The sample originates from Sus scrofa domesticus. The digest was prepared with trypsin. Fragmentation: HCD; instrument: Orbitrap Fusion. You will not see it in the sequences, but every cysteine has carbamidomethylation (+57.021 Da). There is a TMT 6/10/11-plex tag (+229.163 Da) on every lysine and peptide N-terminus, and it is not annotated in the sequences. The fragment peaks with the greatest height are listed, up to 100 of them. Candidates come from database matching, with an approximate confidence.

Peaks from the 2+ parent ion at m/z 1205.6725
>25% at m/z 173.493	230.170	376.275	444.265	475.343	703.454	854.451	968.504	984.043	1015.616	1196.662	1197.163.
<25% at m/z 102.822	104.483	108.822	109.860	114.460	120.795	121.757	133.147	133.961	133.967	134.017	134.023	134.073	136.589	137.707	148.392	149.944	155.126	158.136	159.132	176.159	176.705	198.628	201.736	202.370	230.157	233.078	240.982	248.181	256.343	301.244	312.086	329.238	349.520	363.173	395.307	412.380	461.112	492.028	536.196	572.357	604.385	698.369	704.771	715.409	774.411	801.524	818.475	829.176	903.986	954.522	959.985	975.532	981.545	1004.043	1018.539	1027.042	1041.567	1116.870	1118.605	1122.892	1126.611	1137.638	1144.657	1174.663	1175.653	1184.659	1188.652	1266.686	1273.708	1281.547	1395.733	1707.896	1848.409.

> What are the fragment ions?
984.043  y12 2+
230.170  intact tag
1197.163  precursor-NH3 2+
703.454  y4
1015.616  b5
376.275  y1
444.265  b2
968.504  b12 2+
854.451  b10 2+
1196.662  precursor-H2O 2+
475.343  y2
698.369  y9 2+
801.524  b3
1137.638  y7
329.238  b1
1395.733  y9
1144.657  b6
1266.686  y8
975.532  y12-NH3 2+
981.545  y6
818.475  y5
1041.567  y13 2+
903.986  b11 2+
301.244  a1
1273.708  b7
959.985  b12-NH3 2+
604.385  y3
572.357  int. DKV
1707.896  b10
715.409  b8 2+

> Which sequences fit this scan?
- VDKVDEERYDVEVK - secure, 99%